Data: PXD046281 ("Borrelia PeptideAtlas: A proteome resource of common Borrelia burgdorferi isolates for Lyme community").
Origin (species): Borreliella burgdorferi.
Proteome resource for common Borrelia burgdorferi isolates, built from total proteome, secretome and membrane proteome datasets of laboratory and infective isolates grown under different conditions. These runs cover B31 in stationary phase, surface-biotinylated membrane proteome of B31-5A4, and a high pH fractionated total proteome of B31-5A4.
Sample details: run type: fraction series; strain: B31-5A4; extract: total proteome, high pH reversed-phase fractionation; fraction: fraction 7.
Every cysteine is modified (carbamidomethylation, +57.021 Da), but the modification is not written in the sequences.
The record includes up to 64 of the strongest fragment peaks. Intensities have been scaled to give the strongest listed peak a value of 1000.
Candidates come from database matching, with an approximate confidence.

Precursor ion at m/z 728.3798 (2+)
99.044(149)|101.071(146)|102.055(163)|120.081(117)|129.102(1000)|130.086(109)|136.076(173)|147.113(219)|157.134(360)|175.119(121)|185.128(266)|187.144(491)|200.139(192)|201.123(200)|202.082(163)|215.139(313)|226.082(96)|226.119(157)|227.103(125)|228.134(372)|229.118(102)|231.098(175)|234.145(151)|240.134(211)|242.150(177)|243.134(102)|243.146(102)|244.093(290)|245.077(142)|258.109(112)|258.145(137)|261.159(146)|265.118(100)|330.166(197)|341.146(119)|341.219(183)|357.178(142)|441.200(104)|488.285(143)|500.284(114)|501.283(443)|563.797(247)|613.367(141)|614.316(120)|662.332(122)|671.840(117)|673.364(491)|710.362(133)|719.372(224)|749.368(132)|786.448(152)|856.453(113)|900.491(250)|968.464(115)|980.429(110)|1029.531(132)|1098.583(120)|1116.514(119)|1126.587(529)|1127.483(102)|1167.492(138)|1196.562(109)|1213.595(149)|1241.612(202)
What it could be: unknown